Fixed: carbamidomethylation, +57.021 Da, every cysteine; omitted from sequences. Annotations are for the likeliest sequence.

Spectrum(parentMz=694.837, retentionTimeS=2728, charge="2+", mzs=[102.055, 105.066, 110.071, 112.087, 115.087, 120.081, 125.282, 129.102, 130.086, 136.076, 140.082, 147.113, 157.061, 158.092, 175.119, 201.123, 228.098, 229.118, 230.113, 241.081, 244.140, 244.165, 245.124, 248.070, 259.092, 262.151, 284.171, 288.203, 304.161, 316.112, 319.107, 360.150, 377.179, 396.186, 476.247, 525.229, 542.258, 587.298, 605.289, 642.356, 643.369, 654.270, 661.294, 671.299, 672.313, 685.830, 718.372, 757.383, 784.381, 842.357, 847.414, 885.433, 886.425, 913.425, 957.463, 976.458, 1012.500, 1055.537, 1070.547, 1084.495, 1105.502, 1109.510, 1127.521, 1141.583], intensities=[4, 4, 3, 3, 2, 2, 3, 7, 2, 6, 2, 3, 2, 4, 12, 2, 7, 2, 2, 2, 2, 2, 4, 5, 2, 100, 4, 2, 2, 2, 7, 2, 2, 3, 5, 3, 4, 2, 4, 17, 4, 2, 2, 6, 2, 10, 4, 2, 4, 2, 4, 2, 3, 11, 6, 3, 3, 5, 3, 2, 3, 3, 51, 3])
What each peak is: 175.119 -> y_1, 262.151 -> y_2, 377.179 -> y_3, 476.247 -> y_4, 605.289 -> y_5, 718.372 -> y_6, 847.414 -> y_7, 976.458 -> y_8, 1105.502 -> y_9, 284.171 -> b_2, 542.258 -> b_4, 671.299 -> b_5, 784.381 -> b_6, 913.425 -> b_7, 1012.500 -> b_8, 1127.521 -> b_9, 158.092 -> y_1-NH3, 244.140 -> y_2-H2O, 245.124 -> y_2-NH3, 360.150 -> y_3-NH3, 396.186 -> b_3-NH3, 525.229 -> b_4-NH3, 654.270 -> b_5-NH3, 1109.510 -> b_9-H2O, 885.433 -> a_7, 685.830 -> precursor-H2O^2+, 201.123 -> EV-CO internal, 229.118 -> EV internal, 241.081 -> EE-H2O internal, 259.092 -> EE internal, 102.055 -> imm. E, 112.087 -> imm. R-NH3
Putative peptide: (fo)-VREEEIEVDSR (very likely)
Chemical formula: C56H93N17O24
Theoretical neutral mass: 1387.6579 Da
Intensity explained: 70%
Backbone bonds with an ion: 9 of 10
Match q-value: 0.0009
Protein match: Nucleolar and coiled-body phosphoprotein 1 (NOLC1, Q14978)
Residues: 628-638
Observed mass: 1387.659 Da
Residues the ladder does not order: V1-R2

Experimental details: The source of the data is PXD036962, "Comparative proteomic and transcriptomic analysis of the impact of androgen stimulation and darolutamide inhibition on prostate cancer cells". The sample was prepared from Homo sapiens. Sample details: strain: VCaP; material: prostate cancer cell line. enzyme=trypsin. Instrument: Q Exactive Plus (fragmentation by HCD).